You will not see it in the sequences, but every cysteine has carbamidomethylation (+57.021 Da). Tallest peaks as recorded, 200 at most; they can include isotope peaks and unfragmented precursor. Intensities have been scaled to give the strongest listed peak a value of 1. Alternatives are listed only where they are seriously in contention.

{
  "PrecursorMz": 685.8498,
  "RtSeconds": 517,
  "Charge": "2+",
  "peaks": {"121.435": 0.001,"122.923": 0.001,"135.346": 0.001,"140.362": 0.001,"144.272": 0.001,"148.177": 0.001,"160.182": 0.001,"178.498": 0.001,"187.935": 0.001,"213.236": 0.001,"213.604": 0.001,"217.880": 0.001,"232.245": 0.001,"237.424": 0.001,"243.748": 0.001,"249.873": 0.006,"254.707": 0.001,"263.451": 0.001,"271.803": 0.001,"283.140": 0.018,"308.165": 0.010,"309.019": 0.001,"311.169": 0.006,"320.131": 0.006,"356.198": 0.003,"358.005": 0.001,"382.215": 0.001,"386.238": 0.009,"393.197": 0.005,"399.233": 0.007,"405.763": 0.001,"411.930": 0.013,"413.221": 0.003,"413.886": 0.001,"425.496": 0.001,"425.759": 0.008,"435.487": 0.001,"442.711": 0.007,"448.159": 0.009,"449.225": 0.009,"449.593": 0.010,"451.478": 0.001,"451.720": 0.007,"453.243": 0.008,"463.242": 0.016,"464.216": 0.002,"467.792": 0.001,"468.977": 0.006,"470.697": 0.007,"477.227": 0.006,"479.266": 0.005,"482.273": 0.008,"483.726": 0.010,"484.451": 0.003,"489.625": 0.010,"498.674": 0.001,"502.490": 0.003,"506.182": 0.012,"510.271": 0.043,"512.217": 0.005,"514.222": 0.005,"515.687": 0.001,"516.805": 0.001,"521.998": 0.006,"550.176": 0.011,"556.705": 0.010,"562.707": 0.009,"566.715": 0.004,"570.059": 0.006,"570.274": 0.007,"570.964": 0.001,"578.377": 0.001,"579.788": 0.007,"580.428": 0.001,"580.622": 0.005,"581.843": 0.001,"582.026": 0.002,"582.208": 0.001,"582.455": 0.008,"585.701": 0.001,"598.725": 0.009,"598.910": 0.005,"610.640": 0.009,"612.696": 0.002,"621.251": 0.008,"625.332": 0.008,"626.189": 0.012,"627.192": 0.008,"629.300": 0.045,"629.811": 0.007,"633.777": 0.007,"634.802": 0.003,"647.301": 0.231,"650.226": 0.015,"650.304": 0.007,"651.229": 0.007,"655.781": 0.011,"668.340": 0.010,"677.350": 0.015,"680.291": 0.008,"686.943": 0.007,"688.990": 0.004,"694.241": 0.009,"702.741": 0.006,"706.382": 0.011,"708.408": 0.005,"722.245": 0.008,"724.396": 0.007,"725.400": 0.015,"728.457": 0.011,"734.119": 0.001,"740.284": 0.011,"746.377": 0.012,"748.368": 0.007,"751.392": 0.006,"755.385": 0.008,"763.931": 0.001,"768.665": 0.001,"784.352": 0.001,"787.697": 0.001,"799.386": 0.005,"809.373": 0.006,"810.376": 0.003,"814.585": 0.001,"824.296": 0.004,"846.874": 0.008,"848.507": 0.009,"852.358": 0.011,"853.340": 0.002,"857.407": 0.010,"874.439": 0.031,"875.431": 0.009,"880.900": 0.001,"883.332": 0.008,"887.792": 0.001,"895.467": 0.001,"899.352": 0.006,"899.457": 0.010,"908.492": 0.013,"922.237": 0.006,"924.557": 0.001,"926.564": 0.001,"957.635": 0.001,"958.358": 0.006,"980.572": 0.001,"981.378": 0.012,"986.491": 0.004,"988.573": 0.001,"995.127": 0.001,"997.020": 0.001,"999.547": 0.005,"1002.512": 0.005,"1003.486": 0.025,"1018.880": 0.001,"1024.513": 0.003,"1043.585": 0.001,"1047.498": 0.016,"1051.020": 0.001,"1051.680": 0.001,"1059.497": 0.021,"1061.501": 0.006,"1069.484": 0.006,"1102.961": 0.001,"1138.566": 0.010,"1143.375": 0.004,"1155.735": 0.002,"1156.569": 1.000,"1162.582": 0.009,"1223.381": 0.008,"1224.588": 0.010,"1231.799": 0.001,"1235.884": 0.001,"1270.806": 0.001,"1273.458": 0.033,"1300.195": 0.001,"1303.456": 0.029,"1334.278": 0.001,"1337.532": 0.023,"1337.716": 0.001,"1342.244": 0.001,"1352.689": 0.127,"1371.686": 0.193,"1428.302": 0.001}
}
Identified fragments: 647.301 [y(7)] | 746.377 [y(8)] | 874.439 [y(9)] | 1002.512 [y(10)] | 1059.497 [y(11)] | 1156.569 [y(12)] | 629.300 [y(13)^2+] | 625.332 [b(6)] | 724.396 [b(7)] | 908.492 [b(9)] | 1224.588 [b(13)] | 857.407 [y(9)-NH3] | 1138.566 [y(12)-H2O] | 570.274 [y(12)-NH3^2+] | 479.266 [b(5)-H2O] | 706.382 [b(7)-H2O] | 677.350 [parent-NH3^2+] | 283.140 [internal PGQ] | 356.198 [internal QQV] | 413.221 [internal GQQV] | 510.271 [internal PGQQV]
Sequence: LTPGQQVPSN[+0.9840]GGSK
Match probability: 0.70
Precursor neutral mass: 1369.685 Da

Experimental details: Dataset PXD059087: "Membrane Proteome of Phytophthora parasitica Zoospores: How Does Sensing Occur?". Species of origin: Phytophthora nicotianae. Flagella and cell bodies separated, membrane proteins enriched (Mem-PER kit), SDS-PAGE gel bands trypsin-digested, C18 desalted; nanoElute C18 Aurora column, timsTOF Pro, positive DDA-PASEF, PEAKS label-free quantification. Recorded for this sample: material: zoospore flagella membrane fraction; time: zoospore stage; medium: V8 liquid medium, then 2% water agar for 7 days, zoospores released in water; extract: membrane-enriched (Mem-PER), SDS-PAGE gel band in-gel tryptic digest. The protein sample was treated with trypsin for digestion. Acquisition was done on timsTOF Pro.